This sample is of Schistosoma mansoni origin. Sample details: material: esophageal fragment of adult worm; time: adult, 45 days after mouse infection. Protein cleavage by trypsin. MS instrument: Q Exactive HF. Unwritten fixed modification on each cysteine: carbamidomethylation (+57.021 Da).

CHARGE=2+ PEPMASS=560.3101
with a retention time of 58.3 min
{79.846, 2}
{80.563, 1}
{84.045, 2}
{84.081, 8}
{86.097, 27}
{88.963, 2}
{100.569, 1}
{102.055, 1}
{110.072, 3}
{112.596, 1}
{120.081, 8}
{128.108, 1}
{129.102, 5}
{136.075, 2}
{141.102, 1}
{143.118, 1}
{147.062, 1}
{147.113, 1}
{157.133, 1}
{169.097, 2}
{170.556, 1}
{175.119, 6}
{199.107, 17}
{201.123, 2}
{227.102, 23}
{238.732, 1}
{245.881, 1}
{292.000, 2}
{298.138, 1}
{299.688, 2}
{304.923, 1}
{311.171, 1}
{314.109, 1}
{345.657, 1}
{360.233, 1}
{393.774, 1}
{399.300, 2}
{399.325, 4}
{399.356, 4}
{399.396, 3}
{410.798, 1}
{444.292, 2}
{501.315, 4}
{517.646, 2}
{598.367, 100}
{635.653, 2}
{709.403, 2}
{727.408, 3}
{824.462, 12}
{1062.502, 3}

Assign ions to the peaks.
{"175.119": "y1", "444.292": "y4", "501.315": "y5", "598.367": "y6", "299.688": "y6++", "727.408": "y7", "824.462": "y8", "709.403": "y7-H2O", "84.045": "a1", "141.102": "internal-AP-CO", "169.097": "internal-AP", "199.107": "internal-PE-CO", "227.102": "internal-PE", "298.138": "internal-APE", "311.171": "internal-PGGV", "86.097": "imm(L/I)", "102.055": "imm(E)"}

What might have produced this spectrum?
- (pyro)-QLAPEPGGVLR (99%)

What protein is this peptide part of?
Titin (A0A5K4F423), residues 1546 to 1556.

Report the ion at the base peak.
The signal at m/z 598.367 corresponds to y6, namely the last 6 residues (PGGVLR), charge 1+.

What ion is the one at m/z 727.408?
What appears at m/z 727.408 is y7, namely the last 7 residues (EPGGVLR), charge 1+.